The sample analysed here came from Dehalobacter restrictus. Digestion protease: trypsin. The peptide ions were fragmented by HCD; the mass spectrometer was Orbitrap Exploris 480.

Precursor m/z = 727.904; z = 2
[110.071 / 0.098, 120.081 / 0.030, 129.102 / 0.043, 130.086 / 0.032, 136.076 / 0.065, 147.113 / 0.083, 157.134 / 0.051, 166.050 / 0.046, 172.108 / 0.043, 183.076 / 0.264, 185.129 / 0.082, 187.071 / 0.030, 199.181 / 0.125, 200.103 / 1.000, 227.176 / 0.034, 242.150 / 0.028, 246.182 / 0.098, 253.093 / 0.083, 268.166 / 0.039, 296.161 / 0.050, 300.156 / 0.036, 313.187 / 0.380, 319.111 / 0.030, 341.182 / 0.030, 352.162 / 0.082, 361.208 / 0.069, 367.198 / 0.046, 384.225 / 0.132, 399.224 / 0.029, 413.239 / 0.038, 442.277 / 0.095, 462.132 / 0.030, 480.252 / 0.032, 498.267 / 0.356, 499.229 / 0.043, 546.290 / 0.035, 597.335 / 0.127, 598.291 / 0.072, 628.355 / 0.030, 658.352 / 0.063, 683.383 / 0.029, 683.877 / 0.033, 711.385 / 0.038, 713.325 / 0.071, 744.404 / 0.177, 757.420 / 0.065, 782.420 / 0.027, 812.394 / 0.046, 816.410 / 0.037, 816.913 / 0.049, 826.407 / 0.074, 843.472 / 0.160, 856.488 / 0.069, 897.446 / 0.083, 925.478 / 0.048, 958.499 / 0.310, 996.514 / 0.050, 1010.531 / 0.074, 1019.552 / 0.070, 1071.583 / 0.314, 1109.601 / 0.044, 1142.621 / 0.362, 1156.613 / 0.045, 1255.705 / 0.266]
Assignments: 110.071 [imm(H)], 120.081 [imm(F)], 129.102 [y(1)-H2O], 130.086 [y(1)-NH3], 147.113 [y(1)], 157.134 [int(LA-CO)], 172.108 [a(2)], 183.076 [b(2)-NH3], 185.129 [int(LA)], 200.103 [b(2)], 242.150 [int(QL)], 246.182 [y(2)], 253.093 [int(HD)], 296.161 [b(3)-NH3], 300.156 [int(ALD)], 313.187 [b(3)], 352.162 [int(VHD)], 361.208 [y(3)], 367.198 [b(4)-NH3], 384.225 [b(4)], 399.224 [int(ALDV)], 413.239 [y(7)-H2O(2+)], 480.252 [y(4)-H2O], 498.267 [y(4)], 499.229 [int(FVHD)], 597.335 [y(5)], 628.355 [y(11)(2+)], 683.383 [y(12)-H2O(2+)], 683.877 [y(12)-NH3(2+)], 744.404 [y(6)], 843.472 [y(7)], 958.499 [y(8)], 1071.583 [y(9)], 1142.621 [y(10)], 1255.705 [y(11)]
Proposed peptide: AQLALDVFVHDVK
Est. probability: 99%
Formula: C67H107N17O19 | Monoisotopic mass: 1453.7929 Da | Share of listed intensity explained: 76% | Taxon: Dehalobacter restrictus | Measured neutral mass: 1453.793 Da